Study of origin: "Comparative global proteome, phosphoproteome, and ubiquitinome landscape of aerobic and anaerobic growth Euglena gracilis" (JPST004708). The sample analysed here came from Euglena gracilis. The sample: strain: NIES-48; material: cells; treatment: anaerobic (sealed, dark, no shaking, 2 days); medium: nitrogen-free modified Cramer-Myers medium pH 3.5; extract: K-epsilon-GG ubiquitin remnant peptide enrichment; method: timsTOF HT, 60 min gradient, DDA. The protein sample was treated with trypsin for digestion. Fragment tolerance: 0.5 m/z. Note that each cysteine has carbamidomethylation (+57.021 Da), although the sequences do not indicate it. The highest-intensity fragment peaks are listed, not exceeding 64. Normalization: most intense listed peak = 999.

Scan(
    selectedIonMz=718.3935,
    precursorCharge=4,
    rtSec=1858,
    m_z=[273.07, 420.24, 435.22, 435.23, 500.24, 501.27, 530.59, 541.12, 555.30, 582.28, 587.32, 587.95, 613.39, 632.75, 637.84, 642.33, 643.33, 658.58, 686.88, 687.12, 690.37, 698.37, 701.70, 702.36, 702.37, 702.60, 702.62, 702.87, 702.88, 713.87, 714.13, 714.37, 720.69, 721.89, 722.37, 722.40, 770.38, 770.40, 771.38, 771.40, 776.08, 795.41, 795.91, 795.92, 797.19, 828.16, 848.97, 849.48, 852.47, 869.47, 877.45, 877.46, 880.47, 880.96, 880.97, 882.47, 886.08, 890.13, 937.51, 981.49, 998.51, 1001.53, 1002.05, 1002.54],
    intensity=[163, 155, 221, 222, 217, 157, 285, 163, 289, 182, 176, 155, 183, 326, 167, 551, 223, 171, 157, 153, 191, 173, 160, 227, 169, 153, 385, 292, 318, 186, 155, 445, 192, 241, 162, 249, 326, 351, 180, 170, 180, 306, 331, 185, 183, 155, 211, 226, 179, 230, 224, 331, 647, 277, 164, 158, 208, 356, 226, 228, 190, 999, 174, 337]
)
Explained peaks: 435.23 y8^2+, 555.30 y5, 642.33 y6, 643.33 y6 13C, 722.40 b13^2+, 770.40 y7, 771.38 y7 13C, 795.91 b14^2+, 852.47 y8-17 or b15^2+, 869.47 y8, 877.46 y24^3+, 880.47 b16^2+, 890.13 b24^3+, 937.51 b17^2+, 981.49 y9-17, 998.51 y9, 1001.53 b18^2+
Peptide call: LKEIKNGRLAM[Oxidation]TAM[Oxidation]LGLEVQSHITGK
Confidence: tentative, 45%
Other candidates: LKEIKNGRLAM[Oxidation]TAM[Oxidation]LGLEVQSHLTGK - tentative, 45%
I/L variants: identical fragment masses.
Neutral mass: 2869.545 Da